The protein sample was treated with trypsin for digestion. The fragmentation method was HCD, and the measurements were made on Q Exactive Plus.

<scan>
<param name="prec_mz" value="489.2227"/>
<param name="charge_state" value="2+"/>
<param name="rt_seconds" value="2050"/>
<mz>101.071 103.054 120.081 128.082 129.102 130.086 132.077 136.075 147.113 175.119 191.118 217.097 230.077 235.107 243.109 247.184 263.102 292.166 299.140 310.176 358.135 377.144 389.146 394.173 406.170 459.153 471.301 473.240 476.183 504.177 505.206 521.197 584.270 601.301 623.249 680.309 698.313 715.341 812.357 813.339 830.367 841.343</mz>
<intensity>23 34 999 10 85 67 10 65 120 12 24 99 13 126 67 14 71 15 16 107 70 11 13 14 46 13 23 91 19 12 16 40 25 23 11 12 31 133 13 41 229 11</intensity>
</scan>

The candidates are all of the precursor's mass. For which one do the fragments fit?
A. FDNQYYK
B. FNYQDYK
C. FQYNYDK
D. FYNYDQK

A fits best. Tally of matched b and y ions: 9 for A, 3 for B, 2 for C and 2 for D.

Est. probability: 99%
Matched peaks: 101.071 [immonium Q], 120.081 [immonium F], 129.102 [y1-18], 130.086 [y1-17], 136.075 [immonium Y], 147.113 [y1], 230.077 [internal-DN], 235.107 [a2], 243.109 [internal-NQ], 263.102 [b2], 292.166 [y2-18], 310.176 [y2], 358.135 [internal-DNQ], 377.144 [b3], 406.170 [internal-NQY], 473.240 [y3], 505.206 [b4], 521.197 [internal-DNQY], 584.270 [y4-17], 601.301 [y4], 698.313 [y5-17], 715.341 [y5], 812.357 [y6-18], 813.339 [y6-17], 830.367 [y6]